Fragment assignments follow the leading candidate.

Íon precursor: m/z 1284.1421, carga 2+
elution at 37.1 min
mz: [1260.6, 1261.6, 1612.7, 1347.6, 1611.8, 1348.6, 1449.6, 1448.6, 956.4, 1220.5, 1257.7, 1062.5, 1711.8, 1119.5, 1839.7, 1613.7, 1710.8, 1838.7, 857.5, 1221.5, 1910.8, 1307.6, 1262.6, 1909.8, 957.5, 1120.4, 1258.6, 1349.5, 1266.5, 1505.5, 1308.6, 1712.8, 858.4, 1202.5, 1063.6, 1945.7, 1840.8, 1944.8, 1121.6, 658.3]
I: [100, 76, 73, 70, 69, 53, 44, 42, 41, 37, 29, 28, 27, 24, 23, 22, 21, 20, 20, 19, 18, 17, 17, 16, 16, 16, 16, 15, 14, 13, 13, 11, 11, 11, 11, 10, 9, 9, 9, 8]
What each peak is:
1062.5 → y9
1260.6 → y11 +PT
1347.6 → y12 +S
1448.6 → y13 +T
1611.8 → y14 +Y
1710.8 → y15 +V
1838.7 → y17 +GA
1909.8 → y18 +A
658.3 → b7
857.5 → b10 +AGA
956.4 → b11 +V
1119.5 → b12 +Y
1220.5 → b13 +T
1307.6 → b14 +S
1505.5 → b16 +PT
1944.8 → b20
1202.5 → b13-H2O
858.4 → b10 13C
957.5 → b11 13C
1063.6 → y9 13C
1120.4 → b12 13C
1221.5 → b13 13C
1261.6 → y11 13C
1308.6 → b14 13C
1348.6 → y12 13C
1449.6 → y13 13C
1612.7 → y14 13C
1711.8 → y15 13C
1839.7 → y17 13C
1910.8 → y18 13C
1945.7 → b20 13C
Proposed sequence: GMLDAAVAGAVYTSPTPDQVYEAIK [90%]
PTMs: none; Elemental formula: C114H179N27O38S; Share of listed intensity explained: 87%; Backbone bonds with an ion: 9 of 24

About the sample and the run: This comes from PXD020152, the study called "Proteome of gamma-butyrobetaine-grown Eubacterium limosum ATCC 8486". organism=Eubacterium limosum. The peptides result from digestion with trypsin. Acquisition instrument: Orbitrap Fusion. The fragment scans are low resolution (about ±0.5 m/z).